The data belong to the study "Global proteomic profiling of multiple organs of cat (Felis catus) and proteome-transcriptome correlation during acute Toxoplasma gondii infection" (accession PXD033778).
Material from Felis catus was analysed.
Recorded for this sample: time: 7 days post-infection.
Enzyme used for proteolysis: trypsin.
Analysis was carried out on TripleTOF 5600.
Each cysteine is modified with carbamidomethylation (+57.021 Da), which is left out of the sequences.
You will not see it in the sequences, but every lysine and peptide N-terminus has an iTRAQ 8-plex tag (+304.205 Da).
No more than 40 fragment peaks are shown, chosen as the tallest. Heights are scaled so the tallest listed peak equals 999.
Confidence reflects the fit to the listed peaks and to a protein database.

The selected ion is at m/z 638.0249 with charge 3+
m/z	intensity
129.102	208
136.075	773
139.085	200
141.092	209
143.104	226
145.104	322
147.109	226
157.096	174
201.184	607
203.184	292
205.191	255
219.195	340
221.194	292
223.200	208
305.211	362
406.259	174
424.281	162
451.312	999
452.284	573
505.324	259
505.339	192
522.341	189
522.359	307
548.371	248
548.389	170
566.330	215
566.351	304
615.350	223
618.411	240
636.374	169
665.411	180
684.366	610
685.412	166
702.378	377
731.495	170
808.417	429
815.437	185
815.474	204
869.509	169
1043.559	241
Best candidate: FYSLLDPSYAK 99%
Mods: only the fixed ones
Molecular formula: C77[13C]14H138N18[15N]2O24
Intensity explained: 43%
Protein: Dolichyl-diphosphooligosaccharide--protein glycosyltransferase subunit STT3A (STT3A, A0ABI7XW83)
Residues: 330-340
Organism: Felis catus
Precursor neutral mass: 1911.053 Da
Order taken from the database: L5-D6, P7-S8
Interpreted peaks: 136.075 immonium Y, 424.281 a1, 451.312 y1, 452.284 b1, 505.324 y2-NH3, 522.359 y2, 615.350 b2, 684.366 b3-H2O, 685.412 y3, 702.378 b3, 815.474 b4, 869.509 y5, 1043.559 b6